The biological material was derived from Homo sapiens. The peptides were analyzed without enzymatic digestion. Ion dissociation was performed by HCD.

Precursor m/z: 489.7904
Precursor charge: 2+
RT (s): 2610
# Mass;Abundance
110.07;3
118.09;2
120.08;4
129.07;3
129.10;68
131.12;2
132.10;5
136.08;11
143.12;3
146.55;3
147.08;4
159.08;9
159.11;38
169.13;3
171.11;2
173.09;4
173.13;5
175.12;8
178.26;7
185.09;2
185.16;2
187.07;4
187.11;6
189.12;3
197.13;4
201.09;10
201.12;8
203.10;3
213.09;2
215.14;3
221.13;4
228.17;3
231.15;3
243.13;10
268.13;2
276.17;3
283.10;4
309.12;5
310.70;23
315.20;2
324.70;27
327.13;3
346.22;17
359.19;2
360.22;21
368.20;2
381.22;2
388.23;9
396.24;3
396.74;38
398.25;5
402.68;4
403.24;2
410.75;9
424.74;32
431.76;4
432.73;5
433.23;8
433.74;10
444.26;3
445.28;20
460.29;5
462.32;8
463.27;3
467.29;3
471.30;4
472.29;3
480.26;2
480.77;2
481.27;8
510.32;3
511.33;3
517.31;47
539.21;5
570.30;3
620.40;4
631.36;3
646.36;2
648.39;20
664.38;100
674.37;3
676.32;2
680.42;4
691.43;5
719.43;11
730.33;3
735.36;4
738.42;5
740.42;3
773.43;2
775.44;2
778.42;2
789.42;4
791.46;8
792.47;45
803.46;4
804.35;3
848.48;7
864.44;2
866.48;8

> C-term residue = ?
Arginine, i.e. R.

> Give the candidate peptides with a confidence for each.
SVKFGATLR - 99%

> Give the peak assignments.
664.38 y6 | 517.31 y5 | 792.47 y7 | 396.74 y7++ | 159.11 a2 | 388.23 y7-NH3++ | 175.12 y1 | 481.27 prec-NH3++ | 187.11 b2 | 460.29 y4 | 120.08 immonium F | 444.26 b4-H2O | 775.44 y7-NH3 | 315.20 b3

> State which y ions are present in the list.
y1, y4, y5, y6 and y7.

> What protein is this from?
Ornithine decarboxylase (ODC1, P11926), residues 167 to 175.

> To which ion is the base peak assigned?
Assignment for m/z 664.38: y6, i.e. the last 6 residues (FGATLR), charge 1+.